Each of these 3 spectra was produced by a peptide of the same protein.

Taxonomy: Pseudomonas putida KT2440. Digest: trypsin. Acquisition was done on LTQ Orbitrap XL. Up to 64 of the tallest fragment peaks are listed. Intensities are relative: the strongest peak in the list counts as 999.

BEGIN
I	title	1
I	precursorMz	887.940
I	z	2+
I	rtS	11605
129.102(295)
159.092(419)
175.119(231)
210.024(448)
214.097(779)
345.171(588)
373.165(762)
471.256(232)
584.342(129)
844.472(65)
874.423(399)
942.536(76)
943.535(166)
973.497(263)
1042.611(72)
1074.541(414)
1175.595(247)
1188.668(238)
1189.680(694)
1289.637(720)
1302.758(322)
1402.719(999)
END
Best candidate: WWLNTTVDNEEVIR (99%)
Matched peaks: 159.092 [immonium W], 175.119 [y1], 345.171 [a2], 373.165 [b2], 874.423 [y7], 973.497 [y8], 1074.541 [y9], 1175.595 [y10], 1289.637 [y11], 1402.719 [y12]
Probable second peptide in the scan: IGDGKIFVVNLEQAIR, 2+, precursor 886.51. Ions: 471.256 [b5], 584.342 [b6], 942.536 [y8], 1188.668 [y10]

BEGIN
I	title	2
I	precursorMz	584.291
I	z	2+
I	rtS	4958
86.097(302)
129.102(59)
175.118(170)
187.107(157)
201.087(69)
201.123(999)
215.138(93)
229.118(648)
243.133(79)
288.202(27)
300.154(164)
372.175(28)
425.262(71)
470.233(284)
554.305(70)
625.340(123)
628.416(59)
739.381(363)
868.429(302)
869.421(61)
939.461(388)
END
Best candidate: DLAENAEHLR (99%)
Matched peaks: 86.097 [immonium L/I], 175.118 [y1], 201.087 [int(AE)], 201.123 [a2], 229.118 [b2], 288.202 [y2], 300.154 [b3], 425.262 [y3], 470.233 [y8^2], 554.305 [y4], 625.340 [y5], 739.381 [y6], 868.429 [y7], 939.461 [y8]

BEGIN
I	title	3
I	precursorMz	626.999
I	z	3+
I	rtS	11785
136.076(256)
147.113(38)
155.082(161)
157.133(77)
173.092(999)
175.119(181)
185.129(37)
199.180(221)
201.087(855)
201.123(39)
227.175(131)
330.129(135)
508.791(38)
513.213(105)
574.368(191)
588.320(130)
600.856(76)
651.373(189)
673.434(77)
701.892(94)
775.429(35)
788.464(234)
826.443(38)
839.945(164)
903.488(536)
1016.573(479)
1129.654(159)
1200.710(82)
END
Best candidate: AEEFTTALIDDVTAVRK (99%)
Matched peaks: 147.113 [y1], 157.133 [int(AL-CO)], 173.092 [a2], 185.129 [int(AL)], 199.180 [int(LI-CO)], 201.087 [b2], 201.123 [int(VT)], 227.175 [int(LI)], 330.129 [b3], 508.791 [y9^2], 574.368 [y5], 600.856 [y11^2], 651.373 [y12^2], 673.434 [y6], 701.892 [y13^2], 775.429 [y14^2], 788.464 [y7], 839.945 [y15^2], 903.488 [y8], 1016.573 [y9], 1129.654 [y10], 1200.710 [y11]

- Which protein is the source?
  DNA helicase-related protein (PP_3691, Q88GN0).